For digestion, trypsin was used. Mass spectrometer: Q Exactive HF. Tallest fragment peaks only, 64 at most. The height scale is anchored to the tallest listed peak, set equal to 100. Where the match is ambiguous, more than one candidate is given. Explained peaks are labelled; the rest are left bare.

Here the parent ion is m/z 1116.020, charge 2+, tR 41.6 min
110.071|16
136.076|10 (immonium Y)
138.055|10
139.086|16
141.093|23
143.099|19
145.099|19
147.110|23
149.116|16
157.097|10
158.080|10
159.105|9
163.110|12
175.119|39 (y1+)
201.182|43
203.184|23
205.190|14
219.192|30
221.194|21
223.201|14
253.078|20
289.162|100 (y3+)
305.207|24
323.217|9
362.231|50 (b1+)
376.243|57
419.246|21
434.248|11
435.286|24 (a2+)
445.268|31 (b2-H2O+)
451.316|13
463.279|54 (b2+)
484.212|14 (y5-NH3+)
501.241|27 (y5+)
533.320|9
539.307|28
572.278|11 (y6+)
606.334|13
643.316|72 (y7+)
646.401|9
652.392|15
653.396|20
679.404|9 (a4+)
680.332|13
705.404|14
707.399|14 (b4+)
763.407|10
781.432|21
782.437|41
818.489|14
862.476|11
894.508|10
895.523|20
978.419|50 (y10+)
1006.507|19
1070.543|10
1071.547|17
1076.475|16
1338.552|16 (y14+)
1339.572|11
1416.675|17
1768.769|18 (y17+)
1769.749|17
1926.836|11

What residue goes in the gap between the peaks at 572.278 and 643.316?
gap=71.038; residue=alanine (A); residue mass=71.037

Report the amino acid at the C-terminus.
Arginine, symbol R.

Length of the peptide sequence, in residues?
It has 19 residues.

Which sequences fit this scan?
(itraq8)-GTPFWGSTDGYDAAPDGGR (near certain)

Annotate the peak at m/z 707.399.
m/z 707.399 is due to b4+, that is, the first 4 residues (GTPF), charge 1+.

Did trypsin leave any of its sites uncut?
It has none.

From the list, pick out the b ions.
b1, b2 and b4.

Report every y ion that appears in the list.
y1, y3, y5, y6, y7, y10, y14 and y17.